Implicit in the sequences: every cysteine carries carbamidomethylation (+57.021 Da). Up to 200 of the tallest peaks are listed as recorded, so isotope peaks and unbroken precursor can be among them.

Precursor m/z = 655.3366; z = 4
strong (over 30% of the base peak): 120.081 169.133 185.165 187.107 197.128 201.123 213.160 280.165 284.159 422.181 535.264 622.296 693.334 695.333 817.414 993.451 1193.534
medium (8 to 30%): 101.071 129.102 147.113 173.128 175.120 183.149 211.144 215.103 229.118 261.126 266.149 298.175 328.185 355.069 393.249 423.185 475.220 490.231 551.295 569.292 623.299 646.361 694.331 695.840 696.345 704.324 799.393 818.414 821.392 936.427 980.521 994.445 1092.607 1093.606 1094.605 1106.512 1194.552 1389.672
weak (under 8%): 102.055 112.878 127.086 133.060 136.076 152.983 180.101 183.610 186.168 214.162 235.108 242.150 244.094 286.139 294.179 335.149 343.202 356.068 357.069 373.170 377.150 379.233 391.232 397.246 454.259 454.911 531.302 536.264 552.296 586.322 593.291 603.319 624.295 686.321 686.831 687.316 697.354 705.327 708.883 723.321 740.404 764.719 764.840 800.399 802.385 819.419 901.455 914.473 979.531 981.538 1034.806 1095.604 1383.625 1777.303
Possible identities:
1. DILM(ox)TQTPLSLPVSLGDQASISCR: high, 99%
Mods: oxidation on M4
Formula: C110H188N30O39S2
Explained intensity: 43%
Bonds covered: 12 of 23
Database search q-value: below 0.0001
Stretches of unproven order: D1-I2, L3-L11, P12-S14
Marked peaks: imm. Q 101.07 | y1 175.12 | a2 201.12 | b2 229.12 | internal PVS-18 266.15 | internal PLS-18 280.17 | internal PVS 284.16 | internal LGD 286.14 | internal PLS 298.18 | y2 335.15 | internal SLGD 373.17 | internal M(ox)TQ 377.15 | internal SLPV 397.25 | y3 422.18 | y3 13C 423.19 | internal LM(ox)TQ 490.23 | y4 535.26 | y4 13C 536.26 | internal PVSLGD 569.29 | y5 622.30 | y5 13C 623.30 | y6 693.33 | y6 13C 694.33 | y13^2+ 695.33 | y13^2+ 13C 695.84 | y13^2+ 13C2 696.35 | y7 821.39 | y8 936.43 | y9 993.45 | y10 1106.51 | y13 1389.67

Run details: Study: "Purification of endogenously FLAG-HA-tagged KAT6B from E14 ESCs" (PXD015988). The sample analysed here came from Mus musculus. Sample details: strain: E14 embryonic stem cells; material: nuclear extract; genotype: endogenous N-terminal FLAG-HA-tagged Kat6b; treatment: FLAG affinity purification, bait KAT6B; extract: anti-FLAG pull-down eluate, in-gel trypsin digest. The proteins underwent trypsin digestion. Fragmentation: HCD; instrument: Orbitrap Fusion Lumos.